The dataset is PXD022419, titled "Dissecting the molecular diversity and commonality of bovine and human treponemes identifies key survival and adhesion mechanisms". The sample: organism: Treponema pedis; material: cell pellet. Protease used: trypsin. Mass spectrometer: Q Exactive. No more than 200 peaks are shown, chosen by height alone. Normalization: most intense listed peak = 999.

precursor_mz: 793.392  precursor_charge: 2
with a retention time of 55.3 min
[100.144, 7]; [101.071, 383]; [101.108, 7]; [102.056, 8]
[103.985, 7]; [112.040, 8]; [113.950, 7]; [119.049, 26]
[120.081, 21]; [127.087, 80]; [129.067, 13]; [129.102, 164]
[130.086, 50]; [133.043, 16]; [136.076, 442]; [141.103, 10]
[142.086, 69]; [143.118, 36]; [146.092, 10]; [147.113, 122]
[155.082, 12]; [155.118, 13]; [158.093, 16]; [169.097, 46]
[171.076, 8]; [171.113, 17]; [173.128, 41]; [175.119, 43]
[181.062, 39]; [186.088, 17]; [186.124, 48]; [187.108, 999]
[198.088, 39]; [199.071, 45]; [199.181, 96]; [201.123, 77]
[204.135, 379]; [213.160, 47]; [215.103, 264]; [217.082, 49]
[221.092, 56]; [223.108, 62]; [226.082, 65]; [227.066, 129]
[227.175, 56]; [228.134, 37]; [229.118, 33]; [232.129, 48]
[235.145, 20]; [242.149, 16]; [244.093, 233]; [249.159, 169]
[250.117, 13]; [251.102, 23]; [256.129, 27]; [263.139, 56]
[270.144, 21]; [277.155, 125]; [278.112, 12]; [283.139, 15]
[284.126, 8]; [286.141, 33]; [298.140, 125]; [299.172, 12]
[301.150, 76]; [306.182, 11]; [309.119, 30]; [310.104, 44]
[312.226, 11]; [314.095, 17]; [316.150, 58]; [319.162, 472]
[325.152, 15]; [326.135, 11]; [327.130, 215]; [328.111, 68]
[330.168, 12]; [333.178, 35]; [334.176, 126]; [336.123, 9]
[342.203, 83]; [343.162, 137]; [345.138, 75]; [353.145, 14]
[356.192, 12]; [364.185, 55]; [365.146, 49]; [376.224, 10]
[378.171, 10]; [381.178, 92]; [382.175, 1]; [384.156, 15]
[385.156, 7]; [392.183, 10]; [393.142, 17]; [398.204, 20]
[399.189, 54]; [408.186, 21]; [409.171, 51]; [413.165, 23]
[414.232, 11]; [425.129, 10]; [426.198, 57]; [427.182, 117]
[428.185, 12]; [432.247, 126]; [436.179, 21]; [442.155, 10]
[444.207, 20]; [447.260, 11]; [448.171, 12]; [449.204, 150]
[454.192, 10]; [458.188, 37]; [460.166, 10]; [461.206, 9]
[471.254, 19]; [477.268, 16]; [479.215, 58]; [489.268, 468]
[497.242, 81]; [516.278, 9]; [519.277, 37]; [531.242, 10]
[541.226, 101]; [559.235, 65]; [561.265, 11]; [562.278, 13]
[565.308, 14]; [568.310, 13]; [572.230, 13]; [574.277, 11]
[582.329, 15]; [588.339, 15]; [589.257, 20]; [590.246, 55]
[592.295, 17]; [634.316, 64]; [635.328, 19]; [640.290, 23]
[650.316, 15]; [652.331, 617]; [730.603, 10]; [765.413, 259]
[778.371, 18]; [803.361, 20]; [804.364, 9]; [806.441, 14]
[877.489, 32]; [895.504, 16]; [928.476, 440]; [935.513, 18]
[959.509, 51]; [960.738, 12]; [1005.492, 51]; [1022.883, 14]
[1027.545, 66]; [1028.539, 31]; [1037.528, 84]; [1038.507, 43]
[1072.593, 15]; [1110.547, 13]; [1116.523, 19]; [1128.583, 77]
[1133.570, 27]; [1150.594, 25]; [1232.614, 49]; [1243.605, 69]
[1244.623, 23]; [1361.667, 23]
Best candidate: DVQDTVYIYGIDGK (0.99)
Modified residues: none
Monoisotopic mass: 1584.7672 Da
Matched intensity: 72%
Protein: prolyl oligopeptidase (TPE_0822, S5ZYW0)
Location: 344-357
Measured neutral mass: 1584.769 Da
Order taken from the database: D1-V2
Ions assigned:
a2: 187.108
y6: 652.331
y3: 319.162
y5: 489.268
imm Y: 136.076
y8: 928.476
imm Q: 101.071
y2: 204.135
b2: 215.103
y7: 765.413
internal QD: 244.093
internal QDT-H2O: 327.130
internal YI-CO: 249.159
y1-H2O: 129.102
internal YGID: 449.204
b3: 343.162
y4: 432.247
internal IYG: 334.176
internal DTV-H2O: 298.140
internal YI: 277.155
y1: 147.113
b5-H2O: 541.226
internal YIYG: 497.242
internal TV: 201.123
y3-H2O: 301.150
internal QDT: 345.138
y9: 1027.545
b5: 559.235
y6-H2O: 634.316
internal DTVY: 479.215
internal DTV: 316.150
internal VY: 263.139
internal YG: 221.092
internal TVY: 364.185
y1-NH3: 130.086
internal DT: 217.082
y2-H2O: 186.124
internal DT-H2O: 199.071
internal TV-CO: 173.128
b4: 458.188
internal VQ: 228.134
internal GI-CO: 143.118
internal ID: 229.118
internal GID: 286.141
b6-H2O: 640.290
internal VY-CO: 235.145
b7-H2O: 803.361
internal VQDT: 444.207
y5-H2O: 471.254
internal GI: 171.113
internal TVYI: 477.268
b3-H2O: 325.152
b3-NH3: 326.135
internal IYGI: 447.260
y4-H2O: 414.232
a5: 531.242
internal VYI: 376.224
b7-H2O iso1: 804.364
imm K: 101.108
Apparently also in the isolation window: SYNAIC(cam)ALQGLGYR [z=2] - y1 175.119, b2 251.102, b3 365.146, b4 436.179, y5 565.308, y8 877.489